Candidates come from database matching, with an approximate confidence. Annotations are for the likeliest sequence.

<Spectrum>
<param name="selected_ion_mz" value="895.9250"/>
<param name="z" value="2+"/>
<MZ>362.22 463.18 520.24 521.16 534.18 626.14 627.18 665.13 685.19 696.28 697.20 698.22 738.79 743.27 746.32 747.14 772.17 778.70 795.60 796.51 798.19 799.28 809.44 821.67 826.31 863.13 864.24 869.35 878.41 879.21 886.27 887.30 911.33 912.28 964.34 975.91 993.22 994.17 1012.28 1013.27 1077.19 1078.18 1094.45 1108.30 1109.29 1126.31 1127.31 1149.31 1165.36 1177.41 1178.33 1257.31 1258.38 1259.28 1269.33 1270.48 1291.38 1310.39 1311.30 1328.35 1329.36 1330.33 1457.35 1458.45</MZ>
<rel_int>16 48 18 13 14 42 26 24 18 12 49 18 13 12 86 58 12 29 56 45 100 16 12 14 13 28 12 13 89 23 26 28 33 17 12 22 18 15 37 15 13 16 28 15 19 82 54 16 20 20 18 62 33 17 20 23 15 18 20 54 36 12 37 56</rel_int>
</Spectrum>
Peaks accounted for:
362.22	y3 +NTK
626.14	y5 +YT
697.20	y6 +A
798.19	y7 +T
911.33	y8 +L
1012.28	y9 +T
1126.31	y10 +N
1257.31	y11 +M
1457.35	y13 +EA
534.18	b4
665.13	b5 +M
993.22	b8 +NTL
1094.45	b9 +T
1165.36	b10 +A
1108.30	y10-H2O
1109.29	y10-NH3
863.13	b7-NH3
1077.19	b9-NH3
463.18	y4 or b3
1310.39	b11-H2O or y12-H2O
1311.30	b11-NH3 or y12-NH3
1328.35	y12 or b11
698.22	y6 iso1
799.28	y7 iso1
864.24	b7-NH3 iso1
912.28	y8 iso1
1013.27	y9 iso1
1127.31	y10 iso1
1258.38	y11 iso1
Proposed peptides:
1) WFEAMNTLTAYTNTK | secure
Modifications: none
Calculated monoisotopic mass: 1789.8345 Da
Precursor mass error: +0.5 ppm
Bonds covered: 9 of 14
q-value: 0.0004
Species: Ceratopteris richardii
Order not fixed by the main ion series: W1-F2, E3-A4, Y11-T12, N13-K15

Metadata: Origin (species): Ceratopteris richardii. Sample conditions: run type: fraction series; material: frond extract; extract: native extract, size exclusion chromatography. Protein cleavage by trypsin. Instrument = Orbitrap Fusion. Fragment tolerance: 0.5 m/z.